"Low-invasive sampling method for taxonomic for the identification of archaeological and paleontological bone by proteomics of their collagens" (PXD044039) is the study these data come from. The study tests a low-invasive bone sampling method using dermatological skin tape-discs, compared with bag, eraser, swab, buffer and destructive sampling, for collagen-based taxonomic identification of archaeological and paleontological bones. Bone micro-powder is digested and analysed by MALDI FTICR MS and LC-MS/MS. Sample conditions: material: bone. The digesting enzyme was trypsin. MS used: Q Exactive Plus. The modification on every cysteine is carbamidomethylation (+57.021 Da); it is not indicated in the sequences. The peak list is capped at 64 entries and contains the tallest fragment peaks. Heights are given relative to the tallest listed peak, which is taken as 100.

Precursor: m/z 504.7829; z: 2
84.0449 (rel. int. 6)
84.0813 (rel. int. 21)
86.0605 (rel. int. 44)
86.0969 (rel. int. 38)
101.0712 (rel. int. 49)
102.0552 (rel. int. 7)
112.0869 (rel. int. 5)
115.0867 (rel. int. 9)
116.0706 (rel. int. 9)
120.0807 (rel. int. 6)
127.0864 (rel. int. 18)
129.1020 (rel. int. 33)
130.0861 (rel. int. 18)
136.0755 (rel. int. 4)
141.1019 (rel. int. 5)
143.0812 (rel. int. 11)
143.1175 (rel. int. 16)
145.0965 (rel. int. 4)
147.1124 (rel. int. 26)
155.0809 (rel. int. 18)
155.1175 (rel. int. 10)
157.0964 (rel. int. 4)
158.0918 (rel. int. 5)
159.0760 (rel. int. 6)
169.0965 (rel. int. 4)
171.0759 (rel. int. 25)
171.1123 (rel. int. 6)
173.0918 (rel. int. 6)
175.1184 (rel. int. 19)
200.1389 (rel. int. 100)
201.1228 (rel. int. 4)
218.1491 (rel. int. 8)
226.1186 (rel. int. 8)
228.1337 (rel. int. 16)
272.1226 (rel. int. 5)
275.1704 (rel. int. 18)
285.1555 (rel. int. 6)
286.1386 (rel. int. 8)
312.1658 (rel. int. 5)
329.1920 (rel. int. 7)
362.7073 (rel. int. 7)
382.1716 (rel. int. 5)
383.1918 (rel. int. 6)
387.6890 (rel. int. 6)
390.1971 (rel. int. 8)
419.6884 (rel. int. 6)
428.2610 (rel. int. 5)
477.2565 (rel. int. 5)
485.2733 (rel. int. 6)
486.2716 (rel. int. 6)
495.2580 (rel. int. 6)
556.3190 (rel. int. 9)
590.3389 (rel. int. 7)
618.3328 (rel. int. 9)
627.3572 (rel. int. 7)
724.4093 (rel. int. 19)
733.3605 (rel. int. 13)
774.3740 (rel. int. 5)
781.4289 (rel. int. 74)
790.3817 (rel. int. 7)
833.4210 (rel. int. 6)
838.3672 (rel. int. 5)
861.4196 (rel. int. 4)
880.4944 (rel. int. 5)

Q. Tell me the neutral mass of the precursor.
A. 1007.551 Da, calculated as (m/z − 1.00728) × 2.

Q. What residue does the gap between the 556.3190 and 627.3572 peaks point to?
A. Observed 71.0382, residue mass 71.0371, matched to alanine (A).

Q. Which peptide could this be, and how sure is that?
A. GAVGPAGAVGPR, probability 0.99

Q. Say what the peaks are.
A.
  175.1184 y1 +R
  329.1920 y3 +GP
  428.2610 y4 +V
  556.3190 y6 +GA
  627.3572 y7 +A
  724.4093 y8 +P
  362.7073 y8^2+
  781.4289 y9 +G
  880.4944 y10 +V
  228.1337 b3 +GAV
  285.1555 b4 +G
  158.0918 y1-17
  312.1658 y3-17
  101.0712 a2
  200.1389 a3
  226.1186 int(GPA)
  112.0869 immonium R-17

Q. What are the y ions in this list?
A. y1, y3, y4, y6, y7, y8, y9 and y10.

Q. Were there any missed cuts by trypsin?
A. No.

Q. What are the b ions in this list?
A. b3 and b4.